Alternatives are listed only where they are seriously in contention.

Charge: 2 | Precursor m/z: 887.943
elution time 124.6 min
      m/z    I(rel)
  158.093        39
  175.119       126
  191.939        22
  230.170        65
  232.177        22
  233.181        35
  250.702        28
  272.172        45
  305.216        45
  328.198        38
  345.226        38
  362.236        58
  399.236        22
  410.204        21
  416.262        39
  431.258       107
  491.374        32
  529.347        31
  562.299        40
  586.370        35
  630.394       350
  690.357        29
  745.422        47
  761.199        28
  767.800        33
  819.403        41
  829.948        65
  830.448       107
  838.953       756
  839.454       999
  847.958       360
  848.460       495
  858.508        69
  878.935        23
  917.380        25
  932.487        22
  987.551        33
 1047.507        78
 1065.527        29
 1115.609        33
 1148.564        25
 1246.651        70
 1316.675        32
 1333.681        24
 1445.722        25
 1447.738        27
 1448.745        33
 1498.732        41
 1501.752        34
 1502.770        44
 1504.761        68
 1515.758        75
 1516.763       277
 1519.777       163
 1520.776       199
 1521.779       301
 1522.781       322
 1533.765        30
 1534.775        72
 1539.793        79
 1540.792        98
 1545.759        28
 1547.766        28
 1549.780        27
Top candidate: [TMTpro]-GS[Phospho]MQELDTLAGLR
Match confidence: 0.99
Modified residues: a TMTpro tag on the N-terminus and phosphorylation on S2 | Chemical formula: C65[13C]7H125N18[15N]2O27PS | Explained intensity: 48% | From protein: A-type voltage-gated potassium channel KCND1 (Kcnd1, Q03719) | Residues: 554-566 | Organism: Mus musculus | Observed mass: 1773.871 Da | Residues the ladder does not order: G11-L12
Labelled peaks: 158.093: y(1)-NH3, 175.119: y(1), 305.216: cleaved tag, 328.198: y(3)-NH3, 345.226: y(3), 362.236: b(1), 399.236: y(4)-NH3, 416.262: y(4), 431.258: b(2)-H3PO4, 529.347: y(5), 562.299: b(3)-H3PO4, 630.394: y(6), 690.357: b(4)-H3PO4, 745.422: y(7), 819.403: b(5)-H3PO4, 838.953: p-H3PO4++, 839.454: p-H3PO4++ isotope, 858.508: y(8), 878.935: p-H2O++, 917.380: b(5), 932.487: b(6)-H3PO4, 987.551: y(9), 1047.507: b(7)-H3PO4, 1115.609: y(10), 1148.564: b(8)-H3PO4, 1246.651: y(11)

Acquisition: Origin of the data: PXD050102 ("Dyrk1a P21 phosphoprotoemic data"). Material from Mus musculus was analysed. Sample conditions: material: whole brain; time: postnatal day 21; extract: phosphopeptide immunoaffinity enrichment. Proteins were proteolysed with trypsin. Instrument: Orbitrap Fusion, HCD.